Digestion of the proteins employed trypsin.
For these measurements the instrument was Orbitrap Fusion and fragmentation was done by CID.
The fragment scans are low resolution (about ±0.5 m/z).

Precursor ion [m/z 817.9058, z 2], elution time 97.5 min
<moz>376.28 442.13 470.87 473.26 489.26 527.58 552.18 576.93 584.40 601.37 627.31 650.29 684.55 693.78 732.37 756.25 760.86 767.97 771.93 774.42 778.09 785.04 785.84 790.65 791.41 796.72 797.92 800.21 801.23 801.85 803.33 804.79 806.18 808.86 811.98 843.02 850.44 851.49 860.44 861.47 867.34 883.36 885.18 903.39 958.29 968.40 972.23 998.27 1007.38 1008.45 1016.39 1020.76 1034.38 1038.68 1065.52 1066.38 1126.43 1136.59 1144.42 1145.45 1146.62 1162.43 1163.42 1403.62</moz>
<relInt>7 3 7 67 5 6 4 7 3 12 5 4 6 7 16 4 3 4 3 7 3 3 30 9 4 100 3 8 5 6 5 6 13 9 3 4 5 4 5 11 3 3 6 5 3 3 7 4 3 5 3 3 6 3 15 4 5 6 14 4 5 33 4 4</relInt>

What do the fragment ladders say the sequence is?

The precursor has m/z 817.9058 and charge 2+, which gives a neutral mass of 1633.797 Da.

The y ions, taken from the C-terminus, build up from water plus a proton (19.018):
y1 376.28: +357.26 = K(+229.16)
y2 473.26: +96.98 = P
y3 601.37: +128.11 = Q
y4 732.37: +131.00 = M
y5 861.47: +129.10 = E
y6 1008.45: +146.98 = F
y7 1065.52: +57.07 = G
y8 1136.59: +71.07 = A
Subtracting the last y ion from MH+: 498.21 = an unassigned stretch

b series | from N-terminus | start H+ (1.007):
b? 627.31: +626.30 = an unassigned stretch
b? 774.42: +147.11 = F
b? 903.39: +128.97 = E
b? 1034.38: +130.99 = M
b? 1162.43: +128.05 = Q
Interval from the last b ion to the full peptide (MH+ less H2O): 454.36 = tentatively K(+229.16) + P, order unknown

Result: [gap 498.21]AGFEMQPK[+229.1629], incomplete where a mass is shown.

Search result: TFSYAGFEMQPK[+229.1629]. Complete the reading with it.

The gap of 498.21 is TFSY, calculated 498.211.
The whole peptide comes to 1633.801 Da, against 1633.797 measured.

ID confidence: 99%
Assigned peaks:
| m/z | ion |
|---|---|
| 376.28 | y1 |
| 473.26 | y2 |
| 552.18 | b5-H2O |
| 584.40 | y3-NH3 |
| 601.37 | y3 |
| 627.31 | b6 |
| 650.29 | y9 2+ |
| 693.78 | y10 2+ |
| 732.37 | y4 |
| 756.25 | b7-H2O |
| 774.42 | b7 |
| 808.86 | parent-H2O 2+ |
| 861.47 | y5 |
| 903.39 | b8 |
| 1008.45 | y6 |
| 1016.39 | b9-H2O |
| 1034.38 | b9 |
| 1065.52 | y7 |
| 1066.38 | y7 13C |
| 1136.59 | y8 |
| 1144.42 | b10-H2O |
| 1162.43 | b10 |
| 1163.42 | b10 13C |